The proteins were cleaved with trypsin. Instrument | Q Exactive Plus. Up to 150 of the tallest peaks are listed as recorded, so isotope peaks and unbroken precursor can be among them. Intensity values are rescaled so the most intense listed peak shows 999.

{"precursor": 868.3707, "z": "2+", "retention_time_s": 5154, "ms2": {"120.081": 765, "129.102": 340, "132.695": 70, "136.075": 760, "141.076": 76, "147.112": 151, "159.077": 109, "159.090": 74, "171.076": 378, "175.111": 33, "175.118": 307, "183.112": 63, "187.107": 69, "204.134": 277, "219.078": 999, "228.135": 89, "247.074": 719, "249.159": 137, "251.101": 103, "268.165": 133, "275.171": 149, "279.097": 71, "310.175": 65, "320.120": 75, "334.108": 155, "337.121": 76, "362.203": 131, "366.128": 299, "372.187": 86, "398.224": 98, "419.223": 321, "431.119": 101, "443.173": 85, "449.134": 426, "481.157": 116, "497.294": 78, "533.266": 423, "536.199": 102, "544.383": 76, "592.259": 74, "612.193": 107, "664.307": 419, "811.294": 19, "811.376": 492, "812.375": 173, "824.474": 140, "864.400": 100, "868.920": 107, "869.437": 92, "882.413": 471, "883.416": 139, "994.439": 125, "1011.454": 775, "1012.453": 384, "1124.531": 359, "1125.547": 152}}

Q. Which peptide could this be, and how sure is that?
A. DMSDYIEAFMNGSAGK - 0.99

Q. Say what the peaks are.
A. 219.078 a2; 1011.454 y10; 120.081 imm F; 136.075 imm Y; 247.074 b2; 811.376 y8; 882.413 y9; 449.134 b4; 533.266 y6; 664.307 y7; 1012.453 y10 13C; 1124.531 y11; 129.102 y1-H2O; 419.223 y5; 366.128 internal-SDY; 204.134 y2; 812.375 y8 13C; 334.108 b3; 147.112 y1; 275.171 y3; 883.416 y9 13C; 362.203 y4; 159.077 internal-SA; 612.193 b5; 251.101 internal-DY-CO; 431.119 b4-H2O; 864.400 y9-H2O; 279.097 internal-DY; 187.107 y2-NH3

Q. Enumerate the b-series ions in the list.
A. b2, b3, b4 and b5.

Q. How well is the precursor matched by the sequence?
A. Calc. m/z 868.3687, error +2.3 ppm.